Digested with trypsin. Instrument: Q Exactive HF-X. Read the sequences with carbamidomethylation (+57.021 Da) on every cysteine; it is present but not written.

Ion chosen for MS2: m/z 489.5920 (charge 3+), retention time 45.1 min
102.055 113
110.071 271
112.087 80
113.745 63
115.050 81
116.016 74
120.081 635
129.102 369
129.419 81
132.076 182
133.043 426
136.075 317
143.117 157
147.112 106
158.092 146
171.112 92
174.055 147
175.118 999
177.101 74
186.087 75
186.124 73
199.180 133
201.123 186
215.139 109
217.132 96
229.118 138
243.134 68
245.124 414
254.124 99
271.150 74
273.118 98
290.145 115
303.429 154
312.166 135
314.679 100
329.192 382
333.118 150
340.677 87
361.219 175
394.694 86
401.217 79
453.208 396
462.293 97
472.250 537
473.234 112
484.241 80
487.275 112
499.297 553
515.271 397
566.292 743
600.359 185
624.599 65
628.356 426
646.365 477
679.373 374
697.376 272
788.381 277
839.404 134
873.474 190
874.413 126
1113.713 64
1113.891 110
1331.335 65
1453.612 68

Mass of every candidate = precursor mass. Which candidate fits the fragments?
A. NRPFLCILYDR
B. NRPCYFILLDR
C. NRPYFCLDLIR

A - NRPFLCILYDR.

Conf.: 99%
Assignments:
112.087,R-NH3 immonium
120.081,F immonium
133.043,C(cam) immonium
136.075,Y immonium
158.092,y1-NH3+
175.118,y1+
254.124,b2-NH3+
271.150,b2+
273.118,y2-NH3+
290.145,y2+
314.679,b5++
394.694,b6++
453.208,y3+
487.275,a4+
515.271,b4+
566.292,y4+
600.359,a5+
628.356,b5+
679.373,y5+
788.381,b6+
839.404,y6+